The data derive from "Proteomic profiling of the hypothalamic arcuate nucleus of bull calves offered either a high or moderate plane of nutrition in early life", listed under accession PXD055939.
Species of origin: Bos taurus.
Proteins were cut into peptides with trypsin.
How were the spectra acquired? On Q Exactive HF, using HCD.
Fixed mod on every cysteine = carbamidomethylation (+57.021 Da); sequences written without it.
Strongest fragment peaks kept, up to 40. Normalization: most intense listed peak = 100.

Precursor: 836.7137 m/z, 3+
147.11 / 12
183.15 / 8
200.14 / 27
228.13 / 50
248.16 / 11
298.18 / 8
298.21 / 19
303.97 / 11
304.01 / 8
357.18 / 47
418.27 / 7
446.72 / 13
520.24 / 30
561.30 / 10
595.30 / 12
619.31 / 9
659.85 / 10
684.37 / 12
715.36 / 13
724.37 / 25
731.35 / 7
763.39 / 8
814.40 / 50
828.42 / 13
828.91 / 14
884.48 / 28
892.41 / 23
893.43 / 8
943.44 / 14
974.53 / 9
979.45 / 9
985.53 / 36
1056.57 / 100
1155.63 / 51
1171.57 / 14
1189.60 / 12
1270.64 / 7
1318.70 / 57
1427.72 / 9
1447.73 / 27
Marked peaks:
- 147.11: y1
- 446.72: y8^2+
- 561.30: y5
- 595.30: y11^2+
- 892.41: y8
- 979.45: y9
- 1171.57: y11-H2O
- 1189.60: y11
Shortlist:
1) YAYFNGCSSPTAPLSPM(+15.99)SPPGYK (tentative, 60%)
Precursor neutral mass: 2507.119 Da